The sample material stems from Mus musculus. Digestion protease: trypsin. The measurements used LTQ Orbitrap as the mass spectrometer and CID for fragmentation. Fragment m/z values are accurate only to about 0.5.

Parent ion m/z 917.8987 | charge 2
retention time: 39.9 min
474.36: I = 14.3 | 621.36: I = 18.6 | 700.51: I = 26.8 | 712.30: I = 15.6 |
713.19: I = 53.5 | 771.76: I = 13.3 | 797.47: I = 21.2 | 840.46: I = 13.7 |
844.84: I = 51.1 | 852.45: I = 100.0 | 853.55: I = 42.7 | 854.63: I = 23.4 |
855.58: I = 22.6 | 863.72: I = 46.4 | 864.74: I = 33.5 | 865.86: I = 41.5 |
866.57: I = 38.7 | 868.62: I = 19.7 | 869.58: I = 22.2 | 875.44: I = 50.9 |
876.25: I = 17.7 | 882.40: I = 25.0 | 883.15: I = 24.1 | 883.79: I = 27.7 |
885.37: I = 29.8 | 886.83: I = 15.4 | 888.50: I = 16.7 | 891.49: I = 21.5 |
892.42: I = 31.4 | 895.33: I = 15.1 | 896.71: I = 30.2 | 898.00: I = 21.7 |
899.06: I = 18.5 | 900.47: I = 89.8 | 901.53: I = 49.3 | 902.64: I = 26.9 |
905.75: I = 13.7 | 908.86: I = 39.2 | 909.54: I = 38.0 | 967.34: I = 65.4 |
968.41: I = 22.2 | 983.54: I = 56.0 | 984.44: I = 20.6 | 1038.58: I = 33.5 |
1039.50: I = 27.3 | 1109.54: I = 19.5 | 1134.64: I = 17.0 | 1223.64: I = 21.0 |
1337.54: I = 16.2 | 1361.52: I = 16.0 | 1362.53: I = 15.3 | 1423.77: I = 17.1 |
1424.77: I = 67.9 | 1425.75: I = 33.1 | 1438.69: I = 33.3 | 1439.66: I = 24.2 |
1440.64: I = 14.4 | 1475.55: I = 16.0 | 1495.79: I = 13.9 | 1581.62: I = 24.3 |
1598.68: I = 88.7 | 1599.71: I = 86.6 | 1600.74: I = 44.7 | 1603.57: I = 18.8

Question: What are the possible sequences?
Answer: HVC[Carbamidomethyl]TNNAADC[Carbamidomethyl]AFLEGR, probability 0.99

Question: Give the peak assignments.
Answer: 474.36 (y4) | 621.36 (y5) | 797.47 (b7) | 840.46 (a8 or y15-H2O++) | 852.45 (y7) | 853.55 (y7 isotope) | 908.86 (precursor-H2O++) | 967.34 (y8) | 968.41 (y8 isotope) | 983.54 (b9) | 984.44 (b9 isotope) | 1038.58 (y9) | 1039.50 (y9 isotope) | 1109.54 (y10) | 1223.64 (y11) | 1337.54 (y12) | 1361.52 (b12) | 1362.53 (b12 isotope) | 1438.69 (y13) | 1439.66 (y13 isotope) | 1598.68 (y14) | 1599.71 (y14 isotope) | 1603.57 (b14)